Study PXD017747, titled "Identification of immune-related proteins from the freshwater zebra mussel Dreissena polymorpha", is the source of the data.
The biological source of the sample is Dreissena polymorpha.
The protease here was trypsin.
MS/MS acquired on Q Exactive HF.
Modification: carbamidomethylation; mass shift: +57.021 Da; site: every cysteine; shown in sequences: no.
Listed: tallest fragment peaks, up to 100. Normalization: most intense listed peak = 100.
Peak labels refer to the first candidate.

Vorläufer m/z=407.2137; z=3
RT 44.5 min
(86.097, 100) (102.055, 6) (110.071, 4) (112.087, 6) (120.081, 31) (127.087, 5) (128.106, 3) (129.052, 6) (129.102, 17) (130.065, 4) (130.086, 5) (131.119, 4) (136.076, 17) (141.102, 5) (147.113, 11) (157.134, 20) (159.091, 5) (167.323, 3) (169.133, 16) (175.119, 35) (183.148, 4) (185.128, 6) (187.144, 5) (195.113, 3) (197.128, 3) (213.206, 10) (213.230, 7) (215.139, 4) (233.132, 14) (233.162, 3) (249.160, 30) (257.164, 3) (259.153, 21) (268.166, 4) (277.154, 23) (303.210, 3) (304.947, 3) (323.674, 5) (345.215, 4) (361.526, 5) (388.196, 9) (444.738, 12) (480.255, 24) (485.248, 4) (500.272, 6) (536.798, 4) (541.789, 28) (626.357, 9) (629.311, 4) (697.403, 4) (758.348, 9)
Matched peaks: y1 = 175.12, y3 2+ = 259.15, y4 2+ = 323.67, y5 2+ = 388.20, y6 2+ = 444.74, y7 2+ = 480.26, y8 2+ = 536.80, y3-NH3 = 500.27, y4-NH3 = 629.31, b2-CH4SO = 197.13, b3-CH4SO = 268.17, a2 = 233.13, int(LA-CO) = 157.13, int(LA) = 185.13, L/I immonium = 86.10, E immonium = 102.06, R-NH3 immonium = 112.09, W immonium = 159.09
Sequence: M(ox)LAIEEWRR 0.99
Modified residues: oxidation on M1
Formula: C53H86N16O15S
Bonds covered: 7 of 8
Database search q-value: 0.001
Observed mass: 1218.619 Da